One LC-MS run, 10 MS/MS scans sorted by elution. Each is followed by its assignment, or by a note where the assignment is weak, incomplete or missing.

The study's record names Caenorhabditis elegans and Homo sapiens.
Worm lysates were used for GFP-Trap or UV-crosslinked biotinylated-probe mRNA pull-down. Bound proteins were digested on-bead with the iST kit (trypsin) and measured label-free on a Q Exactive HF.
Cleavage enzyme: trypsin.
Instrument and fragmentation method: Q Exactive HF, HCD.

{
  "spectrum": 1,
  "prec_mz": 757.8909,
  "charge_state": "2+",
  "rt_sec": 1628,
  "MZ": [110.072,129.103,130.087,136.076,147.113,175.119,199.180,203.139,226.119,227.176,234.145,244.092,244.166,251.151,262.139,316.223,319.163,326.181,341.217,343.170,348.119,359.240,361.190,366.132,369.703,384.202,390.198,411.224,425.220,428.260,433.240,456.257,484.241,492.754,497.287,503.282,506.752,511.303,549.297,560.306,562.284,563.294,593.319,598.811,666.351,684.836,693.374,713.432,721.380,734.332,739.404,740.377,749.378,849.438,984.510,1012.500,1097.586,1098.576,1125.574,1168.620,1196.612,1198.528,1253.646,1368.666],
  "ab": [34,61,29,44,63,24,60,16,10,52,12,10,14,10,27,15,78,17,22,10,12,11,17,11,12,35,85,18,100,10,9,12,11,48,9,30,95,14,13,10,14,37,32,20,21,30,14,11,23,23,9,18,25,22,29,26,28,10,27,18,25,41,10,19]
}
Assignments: y1 = 147.113; y2 = 262.139; y3 = 319.163; y4 = 390.198; y5 = 503.282; y6 = 666.351; b3 = 343.170; b4 = 456.257; b5 = 593.319; b6 = 721.380; b6^2 = 361.190; b7 = 849.438; b7^2 = 425.220; b8 = 1012.500; b8^2 = 506.752; b9 = 1125.574; b9^2 = 563.294; b10 = 1196.612; b10^2 = 598.811; b11 = 1253.646; b12 = 1368.666; b12^2 = 684.836; y1-H2O = 129.103; y1-NH3 = 130.087; a4 = 428.260; a6 = 693.374; a9 = 1097.586; a10 = 1168.620; precursor-NH3^2 = 749.378; int AGD = 244.092; int LH = 251.151; immonium H = 110.072; immonium Y = 136.076
Best match: GRELHQQYLAGDK
Conf.: firm
Share of listed intensity explained: 64%
Bonds covered: 10 of 12
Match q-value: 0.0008
Measured neutral mass: 1513.767 Da
Residues whose order the peaks leave open: G1-E3

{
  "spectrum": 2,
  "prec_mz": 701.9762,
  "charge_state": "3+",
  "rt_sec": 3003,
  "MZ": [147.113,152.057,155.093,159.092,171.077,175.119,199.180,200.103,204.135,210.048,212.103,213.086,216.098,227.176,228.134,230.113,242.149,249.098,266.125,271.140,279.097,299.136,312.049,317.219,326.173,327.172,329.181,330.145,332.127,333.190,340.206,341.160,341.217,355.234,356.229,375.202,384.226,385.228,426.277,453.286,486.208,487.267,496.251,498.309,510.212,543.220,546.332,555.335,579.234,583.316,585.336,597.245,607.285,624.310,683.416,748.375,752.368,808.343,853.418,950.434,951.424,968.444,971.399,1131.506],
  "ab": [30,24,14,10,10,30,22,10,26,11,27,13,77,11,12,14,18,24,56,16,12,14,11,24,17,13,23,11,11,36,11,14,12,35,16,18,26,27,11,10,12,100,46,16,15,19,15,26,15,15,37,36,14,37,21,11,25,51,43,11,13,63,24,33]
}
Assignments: y1 = 175.119; y3 = 333.190; y4 = 496.251; y5 = 624.310; y6 = 752.368; y7 = 853.418; y8 = 968.444; y9 = 1131.506; b2 = 266.125; b4 = 510.212; b5 = 597.245; b7 = 808.343; b8 = 971.399; b8^2 = 486.208; y5-NH3 = 607.285; y8-H2O = 950.434; y8-NH3 = 951.424; b2-NH3 = 249.098; b5-H2O = 579.234; int SPN = 299.136; int PM(+15.99)S = 332.127; int PM(+15.99)SPN = 543.220
Best match: HQPM(+15.99)SPNYYDTQQYGTR at M+2
Conf.: fair
Also possible: HQP(+15.99)MSPNYYDTQQYGTR at M+2 - speculative
The peaks do not settle the modification site.
Measured neutral mass: 2102.907 Da (M+2 peak)

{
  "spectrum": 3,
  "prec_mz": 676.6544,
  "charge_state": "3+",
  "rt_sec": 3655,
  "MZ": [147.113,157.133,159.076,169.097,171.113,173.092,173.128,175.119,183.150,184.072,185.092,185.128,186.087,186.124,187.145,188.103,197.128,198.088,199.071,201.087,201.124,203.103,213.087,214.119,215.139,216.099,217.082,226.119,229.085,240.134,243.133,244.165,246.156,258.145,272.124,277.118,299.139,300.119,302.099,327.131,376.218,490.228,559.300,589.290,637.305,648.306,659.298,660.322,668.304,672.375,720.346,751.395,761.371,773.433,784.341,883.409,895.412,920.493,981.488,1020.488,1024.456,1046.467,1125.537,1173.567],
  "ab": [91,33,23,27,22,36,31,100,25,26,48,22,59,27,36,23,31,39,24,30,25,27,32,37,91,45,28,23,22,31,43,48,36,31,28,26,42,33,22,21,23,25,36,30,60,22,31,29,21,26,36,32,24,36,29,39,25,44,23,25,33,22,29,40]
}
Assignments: y1 = 175.119; y2 = 246.156; y3^2 = 188.103; y4 = 490.228; y5 = 589.290; y6 = 660.322; y7 = 761.371; y10 = 1020.488; b2-H2O = 213.087; a2 = 203.103
Best match: ETFENIHHSATTAVDEAR
Conf.: good
Share of listed intensity explained: 16%
Bonds covered: 8 of 17
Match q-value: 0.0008
Measured neutral mass: 2026.941 Da
Residues whose order the peaks leave open: E1-H8, S9-T11

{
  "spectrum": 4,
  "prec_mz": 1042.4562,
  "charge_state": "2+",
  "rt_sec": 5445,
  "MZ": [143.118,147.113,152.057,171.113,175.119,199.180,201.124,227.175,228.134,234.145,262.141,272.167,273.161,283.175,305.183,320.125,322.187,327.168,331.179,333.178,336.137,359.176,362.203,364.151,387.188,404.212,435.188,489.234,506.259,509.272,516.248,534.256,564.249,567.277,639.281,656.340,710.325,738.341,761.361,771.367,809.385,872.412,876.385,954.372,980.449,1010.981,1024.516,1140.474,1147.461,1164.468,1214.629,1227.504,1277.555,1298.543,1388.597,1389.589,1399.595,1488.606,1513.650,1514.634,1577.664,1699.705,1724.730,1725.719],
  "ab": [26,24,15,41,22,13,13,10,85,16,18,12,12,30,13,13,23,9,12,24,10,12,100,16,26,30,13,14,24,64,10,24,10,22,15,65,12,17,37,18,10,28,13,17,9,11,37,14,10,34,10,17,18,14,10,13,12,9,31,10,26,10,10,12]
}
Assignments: y1 = 147.113; y2 = 262.141; y3 = 333.178; y4 = 404.212; y5 = 567.277; y7 = 761.361; y8 = 876.385; y10 = 1164.468; y11 = 1277.555; y11^2 = 639.281; y14 = 1577.664; y15 = 1724.730; b2 = 171.113; b3 = 228.134; b4 = 359.176; y4-NH3 = 387.188; y10-NH3 = 1147.461; y12-NH3 = 1388.597; a2 = 143.118; a4 = 331.179; int FGD = 320.125; int GMF = 336.137; y12-NH3 isotope = 1389.589; y15 isotope = 1725.719
Best match: AVGMFGDQLC(+57.02)QDGHYAADK at M+1
Conf.: firm
Share of listed intensity explained: 40%
Bonds covered: 13 of 18
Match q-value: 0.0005
Measured neutral mass: 2082.898 Da (M+1 peak)
Residues whose order the peaks leave open: A1-V2, G6-Q8, C10-Q11, G13-H14

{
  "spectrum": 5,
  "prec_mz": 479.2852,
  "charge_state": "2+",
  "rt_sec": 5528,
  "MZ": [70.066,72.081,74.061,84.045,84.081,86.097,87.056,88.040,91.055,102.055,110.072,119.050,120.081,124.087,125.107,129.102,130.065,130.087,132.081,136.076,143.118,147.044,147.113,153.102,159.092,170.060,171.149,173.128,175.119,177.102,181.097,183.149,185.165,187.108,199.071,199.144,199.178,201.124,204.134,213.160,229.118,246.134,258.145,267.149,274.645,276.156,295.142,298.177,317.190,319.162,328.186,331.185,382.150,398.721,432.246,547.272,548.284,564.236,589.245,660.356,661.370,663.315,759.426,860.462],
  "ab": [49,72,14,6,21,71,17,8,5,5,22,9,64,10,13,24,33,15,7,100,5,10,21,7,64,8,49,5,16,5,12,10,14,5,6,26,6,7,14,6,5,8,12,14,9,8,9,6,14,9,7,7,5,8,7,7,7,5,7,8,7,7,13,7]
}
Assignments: y1 = 147.113; y2 = 204.134; y3 = 319.162; y4 = 432.246; y5 = 547.272; y6 = 660.356; y7 = 759.426; b2 = 199.144; y1-H2O = 129.102; y1-NH3 = 130.087; y2-NH3 = 187.108; a2 = 171.149; int VLD = 328.186; immonium V = 72.081; immonium K-NH3 = 84.081; immonium L/I = 86.097; immonium D = 88.040
Best match: VVVLDLN(+0.98)GK
Conf.: firm
Share of listed intensity explained: 36%
Bonds covered: 7 of 8
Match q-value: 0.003
Measured neutral mass: 956.556 Da
Residues whose order the peaks leave open: none

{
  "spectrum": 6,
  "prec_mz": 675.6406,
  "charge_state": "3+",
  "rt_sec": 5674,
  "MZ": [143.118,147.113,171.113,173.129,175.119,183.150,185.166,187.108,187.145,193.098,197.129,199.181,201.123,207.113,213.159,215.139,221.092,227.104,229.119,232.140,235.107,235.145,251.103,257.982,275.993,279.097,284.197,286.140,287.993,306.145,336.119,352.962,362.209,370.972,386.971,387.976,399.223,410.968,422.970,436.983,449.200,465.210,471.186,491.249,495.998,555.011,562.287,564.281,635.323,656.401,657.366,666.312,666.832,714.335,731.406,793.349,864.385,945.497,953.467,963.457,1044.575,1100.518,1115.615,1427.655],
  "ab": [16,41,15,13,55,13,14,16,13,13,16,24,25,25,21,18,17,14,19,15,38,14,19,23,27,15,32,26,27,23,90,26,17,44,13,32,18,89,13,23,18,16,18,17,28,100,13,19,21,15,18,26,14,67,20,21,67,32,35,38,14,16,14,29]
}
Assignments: nothing assigned
Best match: none found
Measured neutral mass: 2023.900 Da

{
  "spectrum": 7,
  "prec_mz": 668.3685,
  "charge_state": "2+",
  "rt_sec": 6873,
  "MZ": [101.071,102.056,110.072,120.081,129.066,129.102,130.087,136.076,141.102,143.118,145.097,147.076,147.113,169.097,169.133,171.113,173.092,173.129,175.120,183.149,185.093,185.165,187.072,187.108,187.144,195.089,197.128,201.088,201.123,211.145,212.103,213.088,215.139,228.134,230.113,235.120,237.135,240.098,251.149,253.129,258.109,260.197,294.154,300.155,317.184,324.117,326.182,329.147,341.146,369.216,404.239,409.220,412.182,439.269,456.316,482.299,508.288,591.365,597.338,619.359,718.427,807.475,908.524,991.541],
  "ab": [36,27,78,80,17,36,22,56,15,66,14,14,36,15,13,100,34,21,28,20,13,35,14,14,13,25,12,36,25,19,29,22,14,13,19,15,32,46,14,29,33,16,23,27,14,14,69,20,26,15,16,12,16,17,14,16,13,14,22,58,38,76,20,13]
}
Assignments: y3 = 326.182; y4 = 439.269; y6 = 597.338; y8 = 807.475; y8^2 = 404.239; y9 = 908.524; b2 = 171.113; b3 = 300.155; a2 = 143.118; int AEQ = 329.147; int PLSA = 369.216; int SALH = 409.220; int PLSAL = 482.299; int PLSALH = 619.359; immonium Q = 101.071; immonium E = 102.056; immonium H = 110.072
Best match: VAEQTPLSALHVA
Conf.: firm
Share of listed intensity explained: 38%
Bonds covered: 7 of 12
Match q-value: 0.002
Measured neutral mass: 1334.722 Da
Residues whose order the peaks leave open: V1-A2, P6-L7, S8-A9, H11-A13

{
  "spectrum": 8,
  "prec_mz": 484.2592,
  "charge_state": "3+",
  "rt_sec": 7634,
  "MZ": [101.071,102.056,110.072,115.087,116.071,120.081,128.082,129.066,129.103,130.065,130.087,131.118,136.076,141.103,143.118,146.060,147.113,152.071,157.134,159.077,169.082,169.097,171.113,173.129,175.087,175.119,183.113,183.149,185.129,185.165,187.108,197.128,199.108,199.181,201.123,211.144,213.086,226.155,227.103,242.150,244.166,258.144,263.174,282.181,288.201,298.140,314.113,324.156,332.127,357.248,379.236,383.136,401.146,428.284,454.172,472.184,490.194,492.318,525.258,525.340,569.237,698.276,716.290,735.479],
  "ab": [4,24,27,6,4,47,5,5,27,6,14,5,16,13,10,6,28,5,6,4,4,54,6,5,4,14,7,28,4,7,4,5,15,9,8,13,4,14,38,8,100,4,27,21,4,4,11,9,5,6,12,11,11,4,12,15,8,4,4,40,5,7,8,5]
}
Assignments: y1 = 147.113; y2 = 244.166; y3 = 357.248; y4 = 428.284; y5 = 525.340; y5^2 = 263.174; y7 = 735.479; b2 = 332.127; b4 = 490.194; b6 = 716.290; y1-H2O = 129.103; y1-NH3 = 130.087; y2-H2O = 226.155; b2-H2O = 314.113; b3-H2O = 401.146; b4-H2O = 472.184; b5-H2O = 569.237; b6-H2O = 698.276; a1 = 102.056; int LPA = 282.181; int APE = 298.140; int PEP = 324.156; int PLPA = 379.236; int PLPAI = 492.318
Best match: EW(+15.99)SAPEPLPAIPK
Conf.: fair
Measured neutral mass: 1449.756 Da

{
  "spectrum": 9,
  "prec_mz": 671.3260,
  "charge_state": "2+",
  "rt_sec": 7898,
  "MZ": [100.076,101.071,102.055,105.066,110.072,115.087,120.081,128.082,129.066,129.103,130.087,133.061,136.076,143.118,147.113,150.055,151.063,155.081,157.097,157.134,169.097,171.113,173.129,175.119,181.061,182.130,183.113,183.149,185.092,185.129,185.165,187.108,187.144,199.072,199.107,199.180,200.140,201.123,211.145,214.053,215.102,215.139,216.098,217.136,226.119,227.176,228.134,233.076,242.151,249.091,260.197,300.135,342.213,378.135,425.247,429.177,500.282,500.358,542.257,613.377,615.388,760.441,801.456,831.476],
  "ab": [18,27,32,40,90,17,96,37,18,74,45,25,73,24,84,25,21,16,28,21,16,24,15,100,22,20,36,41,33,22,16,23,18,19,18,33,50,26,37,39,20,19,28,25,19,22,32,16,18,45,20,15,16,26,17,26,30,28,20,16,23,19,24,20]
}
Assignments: y1 = 147.113; y2 = 260.197; y6 = 801.456; b2 = 249.091; b3 = 378.135; y1-H2O = 129.103; y1-NH3 = 130.087; b2-CH4SO = 185.092; immonium E = 102.055; immonium Y = 136.076
Best match: TM(+15.99)EYPW(+15.99)EIIK
Conf.: tentative
Also possible: TM(+15.99)EYP(+15.99)WEIIK - speculative
The peaks do not settle the modification site.
Measured neutral mass: 1340.637 Da

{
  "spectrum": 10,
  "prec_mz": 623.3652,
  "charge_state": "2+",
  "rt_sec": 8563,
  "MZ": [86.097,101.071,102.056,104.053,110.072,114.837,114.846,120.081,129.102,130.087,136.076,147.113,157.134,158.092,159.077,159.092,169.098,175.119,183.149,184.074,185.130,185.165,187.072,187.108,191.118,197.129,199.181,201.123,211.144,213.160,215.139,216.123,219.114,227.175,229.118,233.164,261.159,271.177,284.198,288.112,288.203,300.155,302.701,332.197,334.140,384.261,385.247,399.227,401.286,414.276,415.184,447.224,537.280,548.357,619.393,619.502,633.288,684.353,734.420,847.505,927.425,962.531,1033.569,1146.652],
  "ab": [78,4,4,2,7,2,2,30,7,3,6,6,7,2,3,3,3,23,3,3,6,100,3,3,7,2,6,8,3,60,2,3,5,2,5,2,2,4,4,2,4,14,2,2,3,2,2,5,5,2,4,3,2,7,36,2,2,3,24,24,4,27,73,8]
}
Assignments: y1 = 175.119; y2 = 288.203; y3 = 401.286; y4 = 548.357; y5 = 619.393; y6 = 734.420; y7 = 847.505; y8 = 962.531; y9 = 1033.569; y10 = 1146.652; b2 = 213.160; b3 = 284.198; b4 = 399.227; y1-NH3 = 158.092; y2-NH3 = 271.177; y3-NH3 = 384.261; a2 = 185.165; int LA-CO = 157.134; int AD-CO = 159.077; int LA = 185.130; int AD = 187.072; int AF-CO = 191.118; int LI-CO = 199.181; int DL-CO = 201.123; int AF = 219.114; int LI = 227.175; int DL = 229.118; int FL-CO = 233.164; int FL = 261.159; int LAD = 300.155; int AFL = 332.197; int DAF = 334.140; int ADLD = 415.184; int LDAF = 447.224; immonium L/I = 86.097; immonium F = 120.081
Best match: VLADLDAFLIR
Conf.: firm
Share of listed intensity explained: 87%
Bonds covered: 10 of 10
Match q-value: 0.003
Measured neutral mass: 1244.716 Da
Residues whose order the peaks leave open: none